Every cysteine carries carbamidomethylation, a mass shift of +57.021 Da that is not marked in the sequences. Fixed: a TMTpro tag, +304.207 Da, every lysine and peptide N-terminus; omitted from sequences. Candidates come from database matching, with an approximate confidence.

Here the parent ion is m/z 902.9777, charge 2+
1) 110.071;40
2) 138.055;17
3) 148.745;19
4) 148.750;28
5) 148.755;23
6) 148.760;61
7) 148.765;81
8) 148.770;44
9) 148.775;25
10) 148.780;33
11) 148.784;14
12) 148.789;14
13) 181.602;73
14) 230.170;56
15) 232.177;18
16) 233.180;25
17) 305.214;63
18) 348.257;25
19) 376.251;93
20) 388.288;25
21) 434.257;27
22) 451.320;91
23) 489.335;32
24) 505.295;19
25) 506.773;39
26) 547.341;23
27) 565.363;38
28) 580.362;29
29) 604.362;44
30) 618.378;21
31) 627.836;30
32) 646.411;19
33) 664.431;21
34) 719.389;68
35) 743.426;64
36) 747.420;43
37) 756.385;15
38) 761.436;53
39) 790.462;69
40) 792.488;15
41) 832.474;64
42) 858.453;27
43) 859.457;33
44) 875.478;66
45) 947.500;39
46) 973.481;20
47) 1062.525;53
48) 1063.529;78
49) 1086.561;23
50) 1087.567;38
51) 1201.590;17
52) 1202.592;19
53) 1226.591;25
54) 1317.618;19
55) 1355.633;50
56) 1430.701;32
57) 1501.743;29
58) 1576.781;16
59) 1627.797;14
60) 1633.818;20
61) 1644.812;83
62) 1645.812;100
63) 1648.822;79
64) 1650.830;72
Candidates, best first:
1. ALDDLDDYEK (very strong)
Modified residues: only the fixed ones
Explained intensity: 30%
Bonds covered: 9 of 9
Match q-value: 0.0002
Protein match: Tubulin--tyrosine ligase-like protein 12 (Ttll12, Q3UDE2)
Protein positions: 496-505
Annotated peaks: 451.320 (y1), 580.362 (y2), 743.426 (y3), 858.453 (y4), 973.481 (y5), 1086.561 (y6), 1201.590 (y7), 376.251 (b1), 489.335 (b2), 604.362 (b3), 719.389 (b4), 832.474 (b5), 947.500 (b6), 1062.525 (b7), 348.257 (a1), 305.214 (whole tag), 1202.592 (y7 isotope)

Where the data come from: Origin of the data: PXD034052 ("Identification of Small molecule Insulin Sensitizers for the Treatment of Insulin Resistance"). Taxon: Mus musculus. The sample: multiplex: pooled TMTpro-16plex channels of mixed experimental conditions. The sample was digested using trypsin. Fragment spectra were generated by HCD and measured on Orbitrap Eclipse.